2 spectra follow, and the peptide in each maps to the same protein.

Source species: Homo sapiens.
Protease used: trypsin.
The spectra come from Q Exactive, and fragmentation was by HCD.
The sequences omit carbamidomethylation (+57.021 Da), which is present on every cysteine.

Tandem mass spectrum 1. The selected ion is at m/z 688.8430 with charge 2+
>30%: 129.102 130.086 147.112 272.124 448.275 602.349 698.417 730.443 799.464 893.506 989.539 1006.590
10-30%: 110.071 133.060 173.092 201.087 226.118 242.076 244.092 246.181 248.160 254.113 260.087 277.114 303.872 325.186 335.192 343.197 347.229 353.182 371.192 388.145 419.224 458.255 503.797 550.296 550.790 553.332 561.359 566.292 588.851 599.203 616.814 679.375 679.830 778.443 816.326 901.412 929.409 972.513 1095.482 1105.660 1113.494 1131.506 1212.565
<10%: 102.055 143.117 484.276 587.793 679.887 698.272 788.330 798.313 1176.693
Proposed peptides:
  GSDQW[Trp->Kynurenin]THITTVK (fairly high, 90%)
Assignments: 110.071 Imm-H | 129.102 y1-H2O | 130.086 y1-NH3 | 147.112 y1 | 242.076 b3-H2O | 244.092 internal DQ | 246.181 y2 | 260.087 b3 | 347.229 y3 | 388.145 b4 | 448.275 y4 | 550.296 y9-H2O^2 | 550.790 y9-NH3^2 | 561.359 y5 | 616.814 y10^2 | 679.830 precursor-H2O^2 | 698.417 y6 | 788.330 a7 | 798.313 b7-H2O | 799.464 y7 | 816.326 b7 | 901.412 a8 | 929.409 b8 | 972.513 y8-NH3 | 989.539 y8 | 1113.494 b10-H2O | 1131.506 b10 | 1212.565 b11-H2O

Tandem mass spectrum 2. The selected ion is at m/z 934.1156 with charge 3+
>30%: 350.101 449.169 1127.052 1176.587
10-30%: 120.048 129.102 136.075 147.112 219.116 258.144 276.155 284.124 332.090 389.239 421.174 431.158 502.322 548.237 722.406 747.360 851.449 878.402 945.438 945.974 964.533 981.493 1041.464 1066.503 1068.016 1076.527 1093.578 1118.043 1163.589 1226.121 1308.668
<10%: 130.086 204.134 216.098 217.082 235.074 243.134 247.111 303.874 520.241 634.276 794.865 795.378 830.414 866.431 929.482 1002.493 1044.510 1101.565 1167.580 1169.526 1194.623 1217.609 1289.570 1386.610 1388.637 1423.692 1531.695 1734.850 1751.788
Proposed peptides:
  DSM[Oxidation]VVTW[Trp->Kynurenin]ARPVDDGGTEIEGYILEK (fairly high, 90%)
Assignments: 129.102 y1-H2O | 130.086 y1-NH3 | 136.075 Imm-Y | 147.112 y1 | 216.098 internal GGT | 219.116 internal M[Oxidation]V-CO | 235.074 internal SM[Oxidation] | 243.134 internal EI | 247.111 internal M[Oxidation]V | 258.144 y2-H2O | 276.155 y2 | 332.090 b3-H2O | 350.101 b3 | 389.239 y3 | 421.174 a4 | 431.158 b4-H2O | 449.169 b4 | 502.322 y4 | 520.241 a5 | 548.237 b5 | 722.406 y6 | 851.449 y7 | 945.974 y17^2 | 964.533 y8 | 981.493 y18^2 | 1002.493 b9-CH4SO | 1066.503 b9 | 1068.016 y19-NH3^2 | 1076.527 y19^2 | 1093.578 y9 | 1118.043 y20-H2O^2 | 1127.052 y20^2 | 1167.580 y21-H2O^2 | 1176.587 y21^2 | 1194.623 y10 | 1217.609 y22-NH3^2 | 1226.121 y22^2 | 1308.668 y12 | 1423.692 y13 | 1531.695 b14-H2O | 1734.850 y16

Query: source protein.
Titin (TTN, Q8WZ42).